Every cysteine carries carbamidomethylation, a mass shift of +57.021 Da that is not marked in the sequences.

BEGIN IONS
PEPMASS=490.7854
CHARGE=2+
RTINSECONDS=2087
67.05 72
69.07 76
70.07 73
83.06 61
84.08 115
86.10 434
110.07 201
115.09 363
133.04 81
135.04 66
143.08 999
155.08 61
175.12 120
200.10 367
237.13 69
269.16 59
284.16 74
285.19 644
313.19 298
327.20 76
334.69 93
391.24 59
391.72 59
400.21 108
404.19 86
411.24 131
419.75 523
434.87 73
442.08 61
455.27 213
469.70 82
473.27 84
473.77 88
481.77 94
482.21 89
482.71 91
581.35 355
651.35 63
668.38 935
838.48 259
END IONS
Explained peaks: 86.10 immonium L/I | 110.07 immonium H | 115.09 a2 | 143.08 b2 | 175.12 y1 | 200.10 b3 | 285.19 a4 | 313.19 b4 | 334.69 y6^2 | 391.24 y7^2 | 400.21 b5 | 411.24 y3 | 419.75 y8^2 | 455.27 y9^2 | 481.77 p-H2O^2 | 581.35 y5 | 651.35 y6-NH3 | 668.38 y6 | 838.48 y8
Assignment: AAGISGLHVR (prob. 0.99)
Precursor error: -0.1 ppm; Backbone bonds with an ion: 7 of 9; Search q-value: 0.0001; Protein: Small ribosomal subunit protein uS11 (rps11P, I3R8A7); Residues: 69-78; Taxon: Haloferax mediterranei; Measured neutral mass: 979.556 Da

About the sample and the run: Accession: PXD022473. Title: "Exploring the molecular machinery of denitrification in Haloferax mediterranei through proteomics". Sample species: Haloferax mediterranei ATCC 33500. Conditions of this sample: strain: R-4 (ATCC 33500); material: membrane fraction (detergent micelles); genotype: wild type; treatment: anaerobic with 50 mM nitrate (denitrifying); time: 6 days anaerobic incubation; medium: 20% salt water with 0.5% yeast extract; extract: Triton X-100 solubilised membrane proteins; method: reversed-phase peptide LC, positive ESI QTOF, Auto MS/MS. Protease used: trypsin. Method used for fragmentation: CID.